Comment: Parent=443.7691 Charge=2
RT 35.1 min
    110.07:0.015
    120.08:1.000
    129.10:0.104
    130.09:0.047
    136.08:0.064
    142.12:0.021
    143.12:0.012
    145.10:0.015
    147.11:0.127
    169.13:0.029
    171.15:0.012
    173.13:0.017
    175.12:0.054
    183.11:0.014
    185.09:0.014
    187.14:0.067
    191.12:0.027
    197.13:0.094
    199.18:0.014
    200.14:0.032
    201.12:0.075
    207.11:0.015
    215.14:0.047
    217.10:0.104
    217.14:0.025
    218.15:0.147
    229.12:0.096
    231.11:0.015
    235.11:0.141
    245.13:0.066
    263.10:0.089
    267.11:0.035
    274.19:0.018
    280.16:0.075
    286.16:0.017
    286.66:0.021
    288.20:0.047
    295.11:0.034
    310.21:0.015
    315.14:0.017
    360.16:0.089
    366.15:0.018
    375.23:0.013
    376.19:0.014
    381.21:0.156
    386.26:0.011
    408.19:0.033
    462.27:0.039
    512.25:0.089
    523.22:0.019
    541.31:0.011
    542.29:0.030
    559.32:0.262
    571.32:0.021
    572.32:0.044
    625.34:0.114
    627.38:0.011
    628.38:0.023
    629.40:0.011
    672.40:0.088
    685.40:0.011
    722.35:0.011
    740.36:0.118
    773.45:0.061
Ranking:
1) ITLPSISR: firm, 99%
Modified residues: none | Formula: C39H71N11O12 | Error: -5.3 ppm | Explained intensity: 21% | Bond coverage: 6 of 7 | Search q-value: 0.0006
Assignments: 175.12 -> y1, 187.14 -> a2, 197.13 -> b2-H2O, 215.14 -> b2, 280.16 -> y5++, 310.21 -> b3-H2O, 375.23 -> y3, 462.27 -> y4, 541.31 -> y5-H2O, 542.29 -> y5-NH3, 559.32 -> y5, 672.40 -> y6, 773.45 -> y7

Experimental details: Protease used: trypsin. Recorded with HCD fragmentation (instrument: Orbitrap Exploris 480).